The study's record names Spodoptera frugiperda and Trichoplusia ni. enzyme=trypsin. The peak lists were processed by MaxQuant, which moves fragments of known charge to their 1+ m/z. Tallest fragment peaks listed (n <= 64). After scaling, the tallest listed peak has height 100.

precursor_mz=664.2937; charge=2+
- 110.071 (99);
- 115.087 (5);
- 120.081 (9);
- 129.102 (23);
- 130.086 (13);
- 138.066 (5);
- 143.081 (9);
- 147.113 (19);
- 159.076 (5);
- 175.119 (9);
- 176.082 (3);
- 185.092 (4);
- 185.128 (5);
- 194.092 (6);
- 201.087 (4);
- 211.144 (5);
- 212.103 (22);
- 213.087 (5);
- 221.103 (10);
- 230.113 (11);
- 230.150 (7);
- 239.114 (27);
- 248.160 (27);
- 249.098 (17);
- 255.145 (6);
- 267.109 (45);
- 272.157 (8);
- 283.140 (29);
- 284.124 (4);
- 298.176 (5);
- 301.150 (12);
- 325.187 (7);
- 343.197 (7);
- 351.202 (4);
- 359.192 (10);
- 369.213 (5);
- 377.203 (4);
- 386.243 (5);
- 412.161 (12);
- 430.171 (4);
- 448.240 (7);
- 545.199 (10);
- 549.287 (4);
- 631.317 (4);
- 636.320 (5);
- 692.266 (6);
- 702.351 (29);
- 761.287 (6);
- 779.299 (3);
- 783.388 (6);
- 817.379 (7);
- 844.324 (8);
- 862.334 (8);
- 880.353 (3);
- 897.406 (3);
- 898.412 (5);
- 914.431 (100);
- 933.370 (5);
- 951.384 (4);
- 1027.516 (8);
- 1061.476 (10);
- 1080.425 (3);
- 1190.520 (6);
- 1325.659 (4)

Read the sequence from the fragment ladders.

Precursor m/z 664.2937 at 2+ works out to 1326.573 Da neutral mass.

Starting from water plus a proton (19.018), the y series reads from the C-terminus:
y1 147.113: +128.095 = K
y2 248.160: +101.047 = T
y3 377.203: +129.043 = E
y4 448.240: +71.037 = A
y5 549.287: +101.047 = T
y6 636.320: +87.033 = S
y7 783.388: +147.068 = F
y8 898.412: +115.024 = D
y9 1061.476: +163.064 = Y
y10 1190.520: +129.044 = E
Intact peptide (MH+) less the final y ion: 137.06 = H

b ions: N-terminus first, starting mass one proton (1.007):
b2 267.109: +266.102 = a gap, perhaps E + H
b3 430.171: +163.062 = Y
b4 545.199: +115.028 = D
b5 692.266: +147.067 = F
b6 779.299: +87.033 = S
b7 880.353: +101.054 = T
b8 951.384: +71.031 = A
b9 1080.425: +129.041 = E
Taking water and the last b ion from MH+ leaves 229.14 = a gap, perhaps K + T

The matching peptide is HEYDFSTAETK; 1326.573 Da is its calculated mass.

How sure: very strong
Annotation: 110.07 [imm H], 120.08 [imm F], 129.10 [y1-H2O], 130.09 [y1-NH3], 147.11 [y1], 201.09 [AE internal], 230.15 [y2-H2O], 239.11 [a2], 248.16 [y2], 249.10 [b2-H2O], 267.11 [b2], 359.19 [y3-H2O], 377.20 [y3], 412.16 [b3-H2O], 430.17 [b3], 448.24 [y4], 545.20 [b4], 549.29 [y5], 636.32 [y6], 692.27 [b5], 761.29 [b6-H2O], 779.30 [b6], 783.39 [y7], 862.33 [b7-H2O], 880.35 [b7], 898.41 [y8], 933.37 [b8-H2O], 951.38 [b8], 1061.48 [y9], 1080.43 [b9], 1190.52 [y10]